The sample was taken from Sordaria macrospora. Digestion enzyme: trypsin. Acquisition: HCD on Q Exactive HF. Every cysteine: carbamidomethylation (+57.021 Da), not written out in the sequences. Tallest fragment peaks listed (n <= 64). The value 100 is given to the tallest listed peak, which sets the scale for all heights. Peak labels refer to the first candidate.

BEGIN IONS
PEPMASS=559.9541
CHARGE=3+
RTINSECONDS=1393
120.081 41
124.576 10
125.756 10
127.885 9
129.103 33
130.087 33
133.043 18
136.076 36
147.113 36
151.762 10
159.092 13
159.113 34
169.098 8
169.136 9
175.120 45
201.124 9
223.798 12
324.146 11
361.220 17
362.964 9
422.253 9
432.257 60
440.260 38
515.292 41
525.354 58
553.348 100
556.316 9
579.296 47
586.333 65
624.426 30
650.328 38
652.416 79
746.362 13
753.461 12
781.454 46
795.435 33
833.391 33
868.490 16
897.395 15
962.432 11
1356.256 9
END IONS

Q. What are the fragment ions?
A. 175.120 [y1], 361.220 [y3], 432.257 [y4], 579.296 [y5], 650.328 [y6], 897.395 [y8], 440.260 [b4], 553.348 [b5], 652.416 [b6], 781.454 [b7], 868.490 [b8], 515.292 [y5-CH4SO], 586.333 [y6-CH4SO], 746.362 [y7-CH4SO], 833.391 [y8-CH4SO], 962.432 [y9-CH4SO], 422.253 [b4-H2O], 525.354 [a5], 753.461 [a7], 201.124 [SI internal], 133.043 [imm(C(cam))]

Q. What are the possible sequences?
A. RPVSIVESCAM[Oxidation]ASVR - 0.99

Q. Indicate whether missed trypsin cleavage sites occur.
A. None were missed.

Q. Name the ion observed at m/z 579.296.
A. The peak at m/z 579.296 is assigned to y5, which represents the last 5 residues (MASVR), charge 1+.